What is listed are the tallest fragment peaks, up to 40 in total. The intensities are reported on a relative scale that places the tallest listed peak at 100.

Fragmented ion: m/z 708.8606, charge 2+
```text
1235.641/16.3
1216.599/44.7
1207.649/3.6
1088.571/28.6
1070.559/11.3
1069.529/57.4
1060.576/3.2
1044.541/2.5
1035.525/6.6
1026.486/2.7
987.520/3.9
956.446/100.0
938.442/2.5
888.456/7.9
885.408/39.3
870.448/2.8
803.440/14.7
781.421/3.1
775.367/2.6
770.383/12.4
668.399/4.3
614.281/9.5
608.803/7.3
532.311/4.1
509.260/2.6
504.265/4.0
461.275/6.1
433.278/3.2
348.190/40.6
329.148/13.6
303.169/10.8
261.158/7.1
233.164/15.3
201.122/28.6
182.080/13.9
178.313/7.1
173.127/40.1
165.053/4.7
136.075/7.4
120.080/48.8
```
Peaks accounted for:
y1 +Y: 182.080
y2 +F: 329.148
y5 +PST: 614.281
y6 +R: 770.383
y7 +N(+0.98): 885.408
y8 +A: 956.446
y9 +L: 1069.529
y10 +F: 1216.599
y10²⁺: 608.803
b2 +SL: 201.122
b3 +F: 348.190
b4 +L: 461.275
b5 +A: 532.311
b7 +N(+0.98)R: 803.440
b9 +PS: 987.520
b10 +T: 1088.571
b11 +F: 1235.641
y8-H2O: 938.442
b10-H2O: 1070.559
a2: 173.127
a4: 433.278
a10: 1060.576
a11: 1207.649
int(LF-CO): 233.164
int(LF): 261.158
imm F: 120.080
imm Y: 136.075
Candidate: SLFLAN(+0.98)RPSTFY
Conf.: 99%
PTMs: deamidation on N6 | Chemical formula: C67H97N15O19 | Theoretical neutral mass: 1415.7085 Da | Bond coverage: 9 of 11 | Precursor neutral mass: 1415.707 Da

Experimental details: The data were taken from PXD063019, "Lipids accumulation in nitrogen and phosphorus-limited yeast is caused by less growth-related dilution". The study covers Yarrowia lipolytica and Rhodotorula toruloides. Conditions of this sample: strain: IFO0880; material: cells; method: label-free data-dependent acquisition, Orbitrap Fusion Lumos. Proteolytic enzyme: trypsin. For these spectra the fragmentation method was HCD.